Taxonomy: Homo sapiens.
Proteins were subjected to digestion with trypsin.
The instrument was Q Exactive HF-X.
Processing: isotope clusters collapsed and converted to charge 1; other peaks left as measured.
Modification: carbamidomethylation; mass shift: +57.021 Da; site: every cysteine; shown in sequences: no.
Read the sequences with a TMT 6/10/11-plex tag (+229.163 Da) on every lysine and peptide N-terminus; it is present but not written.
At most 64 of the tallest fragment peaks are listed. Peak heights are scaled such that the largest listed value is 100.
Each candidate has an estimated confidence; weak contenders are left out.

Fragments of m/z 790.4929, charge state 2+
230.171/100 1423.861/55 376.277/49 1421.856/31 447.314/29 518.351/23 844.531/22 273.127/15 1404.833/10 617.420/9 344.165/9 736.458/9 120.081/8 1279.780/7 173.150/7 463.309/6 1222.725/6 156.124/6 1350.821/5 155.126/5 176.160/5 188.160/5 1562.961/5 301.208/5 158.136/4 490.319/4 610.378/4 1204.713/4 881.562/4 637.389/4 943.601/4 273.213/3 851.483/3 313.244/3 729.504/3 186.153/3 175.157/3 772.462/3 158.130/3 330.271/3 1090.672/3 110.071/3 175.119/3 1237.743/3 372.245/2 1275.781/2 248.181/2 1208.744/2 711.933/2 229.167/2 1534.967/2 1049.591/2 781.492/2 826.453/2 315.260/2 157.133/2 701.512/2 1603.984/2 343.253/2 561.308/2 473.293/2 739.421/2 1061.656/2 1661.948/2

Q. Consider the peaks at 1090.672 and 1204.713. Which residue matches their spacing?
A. Peak-to-peak difference 114.041; matches asparagine (N), residue mass 114.043.

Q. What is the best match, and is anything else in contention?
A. AAKDVFNK (confidence 99%)

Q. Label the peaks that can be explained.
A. 376.277 [y1] | 490.319 [y2] | 637.389 [y3] | 736.458 [y4] | 851.483 [y5] | 1208.744 [y6] | 1279.780 [y7] | 301.208 [b1] | 372.245 [b2] | 729.504 [b3] | 844.531 [b4] | 943.601 [b5] | 1090.672 [b6] | 1204.713 [b7] | 473.293 [y2-NH3] | 273.213 [a1] | 701.512 [a3] | 781.492 [p-H2O(2+)] | 120.081 [F immonium] | 230.171 [intact tag]